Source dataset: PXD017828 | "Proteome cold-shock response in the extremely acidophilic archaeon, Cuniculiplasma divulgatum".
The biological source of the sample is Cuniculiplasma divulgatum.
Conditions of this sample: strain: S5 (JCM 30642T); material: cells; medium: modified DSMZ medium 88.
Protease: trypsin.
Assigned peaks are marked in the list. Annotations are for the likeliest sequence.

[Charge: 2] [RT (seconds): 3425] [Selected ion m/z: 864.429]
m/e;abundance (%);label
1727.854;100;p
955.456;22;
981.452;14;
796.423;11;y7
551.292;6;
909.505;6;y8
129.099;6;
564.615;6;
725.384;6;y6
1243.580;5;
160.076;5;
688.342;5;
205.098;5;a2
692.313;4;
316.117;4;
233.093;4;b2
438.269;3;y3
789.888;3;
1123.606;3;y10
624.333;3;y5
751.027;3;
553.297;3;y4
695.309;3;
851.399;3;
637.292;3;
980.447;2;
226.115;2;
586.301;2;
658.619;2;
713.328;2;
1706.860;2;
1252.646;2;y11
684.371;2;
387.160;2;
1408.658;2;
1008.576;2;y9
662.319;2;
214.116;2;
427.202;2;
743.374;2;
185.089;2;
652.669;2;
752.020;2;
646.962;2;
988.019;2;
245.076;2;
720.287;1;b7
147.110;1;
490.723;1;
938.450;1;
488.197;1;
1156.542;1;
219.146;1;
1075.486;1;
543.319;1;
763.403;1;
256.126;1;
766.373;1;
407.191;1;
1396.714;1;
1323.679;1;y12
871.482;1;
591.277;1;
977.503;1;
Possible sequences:
  MTTAAEDVLATADKYK: 99%
Modifications: none
Elemental formula: C74H122N18O27S
Calculated mass: 1726.8448 Da
Share of listed intensity explained: 50%
Bond coverage: 11 of 15
Precursor neutral mass: 1726.843 Da
Residues the ladder does not order: M1-T2, T3-A4, K14-K16